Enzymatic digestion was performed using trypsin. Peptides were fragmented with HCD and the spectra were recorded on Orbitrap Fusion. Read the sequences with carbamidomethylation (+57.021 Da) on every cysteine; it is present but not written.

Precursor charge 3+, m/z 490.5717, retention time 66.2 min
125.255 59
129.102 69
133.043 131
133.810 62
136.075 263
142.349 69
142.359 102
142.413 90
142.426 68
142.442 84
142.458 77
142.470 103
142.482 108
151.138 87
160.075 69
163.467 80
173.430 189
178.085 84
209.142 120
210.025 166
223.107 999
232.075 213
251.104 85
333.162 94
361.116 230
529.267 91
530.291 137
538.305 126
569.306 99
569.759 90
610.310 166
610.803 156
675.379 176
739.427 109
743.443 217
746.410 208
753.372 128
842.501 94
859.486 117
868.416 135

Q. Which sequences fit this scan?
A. SYCAEIAHNVSSK(+4) [0.99]

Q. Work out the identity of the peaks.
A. 223.107 = a2, 136.075 = imm. Y, 361.116 = CAE internal, 232.075 = CA internal, 746.410 = y7, 675.379 = y6, 610.310 = y11^2, 530.291 = y10^2, 133.043 = imm. C(cam), 538.305 = y5, 859.486 = y8, 151.138 = y1, 251.104 = b2

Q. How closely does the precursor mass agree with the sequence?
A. The expected m/z is 490.5712, making the error +1.0 ppm.

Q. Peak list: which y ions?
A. y1, y5, y6, y7, y8, y10 and y11.

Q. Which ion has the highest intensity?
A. Assignment for m/z 223.107: a2, i.e. the first 2 residues (SY), charge 1+, minus CO.

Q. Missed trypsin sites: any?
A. Missed sites: 0.